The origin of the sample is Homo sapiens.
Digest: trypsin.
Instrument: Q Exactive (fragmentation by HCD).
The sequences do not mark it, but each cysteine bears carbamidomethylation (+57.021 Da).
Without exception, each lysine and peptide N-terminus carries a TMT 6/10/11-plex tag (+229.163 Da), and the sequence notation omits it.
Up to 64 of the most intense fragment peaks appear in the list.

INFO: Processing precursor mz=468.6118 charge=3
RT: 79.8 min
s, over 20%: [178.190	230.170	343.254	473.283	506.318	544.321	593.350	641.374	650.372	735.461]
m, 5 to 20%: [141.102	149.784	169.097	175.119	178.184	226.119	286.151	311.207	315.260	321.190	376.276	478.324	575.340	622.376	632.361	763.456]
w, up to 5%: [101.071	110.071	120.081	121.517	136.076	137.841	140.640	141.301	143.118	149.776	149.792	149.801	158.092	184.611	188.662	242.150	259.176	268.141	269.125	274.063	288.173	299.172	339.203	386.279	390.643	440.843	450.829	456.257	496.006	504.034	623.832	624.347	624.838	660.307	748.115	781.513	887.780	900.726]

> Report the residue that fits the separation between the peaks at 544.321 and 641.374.
Measured gap 97.053 versus residue mass 97.053: a match to proline (P).

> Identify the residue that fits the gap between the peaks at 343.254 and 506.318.
Gap: 163.064 | Match: tyrosine (Y) | Residue mass: 163.063

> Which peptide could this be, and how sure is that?
LYSGLPAGLQR 0.99

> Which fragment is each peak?
b4 650.372 | y5 544.321 | y6 641.374 | y4 473.283 | b3 593.350 | b1 343.254 | cleaved tag 230.170 | b2 506.318 | a5 735.461 | y1 175.119 | int. PA-CO 141.102 | int. PAG 226.119 | b5 763.456 | b4-H2O 632.361 | a1 315.260 | y6 2+ 321.190 | b3-H2O 575.340 | int. PA 169.097 | a4 622.376 | y2-NH3 286.151 | a2 478.324 | y6-NH3 624.347 | immonium Y 136.076 | y4-NH3 456.257 | int. GLPA 339.203 | y1-NH3 158.092 | int. GLQ 299.172 | int. LQ 242.150 | immonium Q 101.071

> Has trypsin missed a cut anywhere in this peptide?
Zero missed sites.

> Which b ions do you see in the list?
b1, b2, b3, b4 and b5.

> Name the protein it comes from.
Mitochondrial brown fat uncoupling protein 1 (UCP1, P25874), residues 74 to 84.